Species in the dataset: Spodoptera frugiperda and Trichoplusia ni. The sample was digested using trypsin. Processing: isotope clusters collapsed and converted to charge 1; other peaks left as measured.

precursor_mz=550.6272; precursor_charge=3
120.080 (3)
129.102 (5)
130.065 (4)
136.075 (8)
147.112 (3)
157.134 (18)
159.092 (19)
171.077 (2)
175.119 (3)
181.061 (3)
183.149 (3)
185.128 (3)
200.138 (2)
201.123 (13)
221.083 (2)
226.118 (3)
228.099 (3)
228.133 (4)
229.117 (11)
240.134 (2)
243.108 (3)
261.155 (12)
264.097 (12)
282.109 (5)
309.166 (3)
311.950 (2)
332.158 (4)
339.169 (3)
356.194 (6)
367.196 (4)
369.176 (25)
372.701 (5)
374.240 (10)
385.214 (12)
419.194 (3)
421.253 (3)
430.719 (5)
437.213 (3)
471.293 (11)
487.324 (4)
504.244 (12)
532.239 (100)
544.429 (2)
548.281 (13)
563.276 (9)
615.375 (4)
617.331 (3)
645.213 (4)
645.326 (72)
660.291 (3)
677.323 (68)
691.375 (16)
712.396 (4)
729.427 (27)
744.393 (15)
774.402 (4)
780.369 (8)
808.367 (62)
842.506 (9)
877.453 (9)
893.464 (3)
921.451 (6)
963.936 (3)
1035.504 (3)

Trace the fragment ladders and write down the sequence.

Converting the precursor at m/z 550.6272 (3+) to neutral mass gives 1648.860 Da.

y ladder, read from the C-terminal end, beginning with water plus a proton (19.018):
y1 147.112: +128.094 = K
y2 261.155: +114.043 = N
y3 374.240: +113.085 = L/I
y4 487.324: +113.084 = L/I
y5 615.375: +128.051 = Q
y6 729.427: +114.052 = N
y7 842.506: +113.079 = L/I
MH+ - last y ion: 807.36 = a stretch that the mass alone does not identify

Here is the b series, read from the N-terminus and starting from a proton (1.007):
b? 385.214: +384.207 = a stretch that the mass alone does not identify
b? 548.281: +163.067 = Y
b? 677.323: +129.042 = E
b? 808.367: +131.044 = M
b? 921.451: +113.084 = L/I
b? 1035.504: +114.053 = N

That gives [gap 384.207]YEMLNQLLNK; these steps do not settle the rest. L is written for L/I.

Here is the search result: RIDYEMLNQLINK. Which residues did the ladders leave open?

384.207 = RID (calculated 384.212)
Peptide mass: 1648.861 Da (calculated).

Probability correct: 99%
Annotated peaks:
b5	677.323
b6	808.367
y6	729.427
b4	548.281
b3	385.214
y2	261.155
y3	374.240
y7	842.506
imm(Y)	136.075
a6	780.369
b7	921.451
LNQ internal	356.194
y1-H2O	129.102
y4	487.324
y5	615.375
y6-NH3	712.396
b8	1035.504
y1	147.112
b5-NH3	660.291
b5++	339.169